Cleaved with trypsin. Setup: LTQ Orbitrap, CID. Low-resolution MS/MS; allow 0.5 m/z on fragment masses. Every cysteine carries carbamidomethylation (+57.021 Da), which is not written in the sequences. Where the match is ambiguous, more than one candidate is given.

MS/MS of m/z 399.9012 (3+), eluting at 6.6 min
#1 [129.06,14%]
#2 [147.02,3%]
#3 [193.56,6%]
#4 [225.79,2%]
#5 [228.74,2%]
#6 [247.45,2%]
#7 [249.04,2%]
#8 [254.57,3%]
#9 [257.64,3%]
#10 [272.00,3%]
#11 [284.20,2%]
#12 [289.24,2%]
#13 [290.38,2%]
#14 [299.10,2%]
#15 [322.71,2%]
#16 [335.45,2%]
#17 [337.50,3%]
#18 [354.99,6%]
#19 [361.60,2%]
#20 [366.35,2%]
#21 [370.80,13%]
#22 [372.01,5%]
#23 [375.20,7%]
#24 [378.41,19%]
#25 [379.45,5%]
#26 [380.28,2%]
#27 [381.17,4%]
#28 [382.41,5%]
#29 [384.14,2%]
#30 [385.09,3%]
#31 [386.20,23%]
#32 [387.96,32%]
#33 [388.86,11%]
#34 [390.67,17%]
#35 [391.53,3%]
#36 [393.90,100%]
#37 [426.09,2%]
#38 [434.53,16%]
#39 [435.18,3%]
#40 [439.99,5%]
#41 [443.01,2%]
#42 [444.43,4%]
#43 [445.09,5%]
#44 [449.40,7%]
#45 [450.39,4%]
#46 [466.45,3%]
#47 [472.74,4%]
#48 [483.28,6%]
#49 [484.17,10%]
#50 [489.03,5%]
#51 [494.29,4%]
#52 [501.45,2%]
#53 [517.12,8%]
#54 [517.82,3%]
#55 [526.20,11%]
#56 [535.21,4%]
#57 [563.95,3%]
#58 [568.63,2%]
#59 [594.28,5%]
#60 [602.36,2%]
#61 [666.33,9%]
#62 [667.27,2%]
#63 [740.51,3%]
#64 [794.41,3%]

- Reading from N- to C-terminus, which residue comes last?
  Lysine [K].

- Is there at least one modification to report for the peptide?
  No reportable modification.

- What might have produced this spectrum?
  ETVKPEKPAAK
Estimated confidence: 99%

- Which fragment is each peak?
  * 129.06 = y(1)-H2O+
* 147.02 = y(1)+
* 289.24 = y(3)+
* 370.80 = y(7)++
* 386.20 = y(4)+
* 393.90 = precursor-H2O+++
* 434.53 = y(8)++
* 484.17 = y(9)++
* 666.33 = b(6)-H2O+
* 667.27 = b(6)-H2O+ iso1
* 740.51 = y(7)+

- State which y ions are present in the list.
  y1, y3, y4, y7, y8 and y9.

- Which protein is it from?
  RNA polymerase sigma factor SigA (sigA, A0A2T5ILM1), residues 78 to 88.

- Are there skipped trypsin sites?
  There are none.